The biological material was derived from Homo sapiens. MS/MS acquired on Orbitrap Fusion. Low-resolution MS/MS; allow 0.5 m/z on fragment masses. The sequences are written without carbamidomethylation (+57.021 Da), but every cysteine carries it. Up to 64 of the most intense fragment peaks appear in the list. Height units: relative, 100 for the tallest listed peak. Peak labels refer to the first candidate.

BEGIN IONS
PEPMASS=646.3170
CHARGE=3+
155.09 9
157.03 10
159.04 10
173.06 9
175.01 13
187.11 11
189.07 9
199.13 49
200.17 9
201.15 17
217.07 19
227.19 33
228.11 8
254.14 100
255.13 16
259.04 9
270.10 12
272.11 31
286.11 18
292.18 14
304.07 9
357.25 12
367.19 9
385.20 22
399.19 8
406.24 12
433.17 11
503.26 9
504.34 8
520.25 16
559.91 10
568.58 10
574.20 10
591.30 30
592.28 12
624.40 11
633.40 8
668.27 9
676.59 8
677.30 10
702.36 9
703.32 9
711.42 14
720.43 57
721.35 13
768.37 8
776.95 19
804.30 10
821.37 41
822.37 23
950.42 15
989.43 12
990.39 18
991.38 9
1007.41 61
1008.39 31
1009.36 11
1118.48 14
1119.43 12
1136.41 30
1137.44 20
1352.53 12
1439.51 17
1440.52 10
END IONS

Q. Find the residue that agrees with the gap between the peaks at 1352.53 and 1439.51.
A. For a gap of 86.98, the match is serine (S), with residue mass 87.03.

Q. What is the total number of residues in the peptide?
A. 18 residues long.

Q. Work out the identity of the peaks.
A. {"y1 +K(+8.01)": 155.09, "y2 +H": 292.18, "y3 +N": 406.24, "y4 +N": 520.25, "y5 +A": 591.30, "y7 +TE": 821.37, "y8 +E": 950.42, "y9 +G": 1007.41, "y10 +E": 1136.41, "y10^2": 568.58, "y11^2 +E": 633.40, "y12 +S": 1352.53, "y13 +S": 1439.51, "y14^2 +I": 776.95, "b2 +GT": 159.04, "b3 +I": 272.11, "b4 +L": 385.20, "y4-17": 503.26, "y6-18": 702.36, "y6-17": 703.32, "y7-17": 804.30, "y9-18": 989.43, "y9-17": 990.39, "y10-18": 1118.48, "y10-18^2": 559.91, "y11-18^2": 624.40, "y13-18^2": 711.42, "b3-18": 254.14, "b4-18": 367.19, "a4": 357.25, "y13^2 or y6": 720.43, "y5+i": 592.28, "y7+i": 822.37, "y9-17+i": 991.38, "y9+i": 1008.39, "y10-18+i": 1119.43, "y10+i": 1137.44, "y13+i": 1440.52}

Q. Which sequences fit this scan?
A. GTILISSEEGETEANNHK(+8.01) [confident, 99%]

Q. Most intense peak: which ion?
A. The peak at m/z 254.14 comes from b3-18, that is, the first 3 residues (GTI), charge 1+ after loss of water.

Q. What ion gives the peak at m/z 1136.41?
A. At m/z 1136.41: y10, corresponding to the last 10 residues (EGETEANNHK), charge 1+.